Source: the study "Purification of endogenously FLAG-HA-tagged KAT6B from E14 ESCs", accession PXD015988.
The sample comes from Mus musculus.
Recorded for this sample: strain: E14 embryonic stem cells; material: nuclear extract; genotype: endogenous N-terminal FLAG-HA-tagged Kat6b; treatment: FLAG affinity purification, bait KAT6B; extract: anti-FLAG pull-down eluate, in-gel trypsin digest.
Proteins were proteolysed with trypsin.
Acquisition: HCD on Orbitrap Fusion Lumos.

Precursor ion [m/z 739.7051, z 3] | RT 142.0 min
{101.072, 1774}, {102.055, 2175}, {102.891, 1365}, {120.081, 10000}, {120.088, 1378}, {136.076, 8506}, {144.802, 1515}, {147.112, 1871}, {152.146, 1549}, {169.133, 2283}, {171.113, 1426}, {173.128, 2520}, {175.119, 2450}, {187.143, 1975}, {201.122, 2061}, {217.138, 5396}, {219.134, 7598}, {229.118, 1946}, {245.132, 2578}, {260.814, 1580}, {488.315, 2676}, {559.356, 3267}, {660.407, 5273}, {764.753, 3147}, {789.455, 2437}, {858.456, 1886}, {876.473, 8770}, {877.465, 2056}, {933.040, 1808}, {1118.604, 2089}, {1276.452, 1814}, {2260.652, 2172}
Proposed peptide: IMSGESTFFVELSETASILR (0.90)
Monoisotopic mass: 2216.1035 Da | Matched intensity: 56% | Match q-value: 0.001 | From protein: DNA mismatch repair protein Msh6 (Msh6, P54276) | Organism: Mus musculus | Observed mass: 2216.093 Da | Order not fixed by the main ion series: I1-M2, S3-V10, E11-L12, S17-L19
Ion assignments: 120.081 [imm F], 876.473 [y8], 217.138 [a2], 660.407 [y6], 559.356 [y5], 488.315 [y4], 245.132 [b2], 173.128 [int LS-CO], 175.119 [y1], 789.455 [y7], 102.055 [imm E], 1118.604 [y10], 201.122 [int LS], 229.118 [int VE], 858.456 [y8-H2O]